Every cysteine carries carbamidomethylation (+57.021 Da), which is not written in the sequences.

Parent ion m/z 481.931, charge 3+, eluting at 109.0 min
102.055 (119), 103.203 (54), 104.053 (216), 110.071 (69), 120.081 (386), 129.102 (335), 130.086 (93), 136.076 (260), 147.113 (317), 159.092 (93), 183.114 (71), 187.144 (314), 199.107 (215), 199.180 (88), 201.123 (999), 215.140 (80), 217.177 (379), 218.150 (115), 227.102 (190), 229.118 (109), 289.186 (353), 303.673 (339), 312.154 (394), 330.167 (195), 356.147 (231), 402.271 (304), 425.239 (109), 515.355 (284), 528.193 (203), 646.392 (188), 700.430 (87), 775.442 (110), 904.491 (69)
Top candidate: DLTIPEEMLLAAK
Assignment confidence: very high, 99%
Mods: none
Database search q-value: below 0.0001
Source protein: HPr kinase/phosphorylase (hprK, Q9ZA56)
Residues: 91-103
Organism: Streptococcus mutans
Observed mass: 1442.771 Da
Residues the ladder does not order: D1-L2, I4-P5
Labelled peaks:
imm E	102.055
imm M	104.053
y1-H2O	129.102
y1-NH3	130.086
y1	147.113
internal LT-CO	187.144
internal PE-CO	199.107
a2	201.123
internal LT	215.140
y2	218.150
internal PE	227.102
b2	229.118
y3	289.186
b3-H2O	312.154
b3	330.167
internal PEE	356.147
y4	402.271
b4-H2O	425.239
y5	515.355
y6	646.392
y7	775.442
y8	904.491

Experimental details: Organism: Streptococcus mutans serotype C. Peptides were produced with trypsin as the protease. Instrument of acquisition: Q Exactive HF.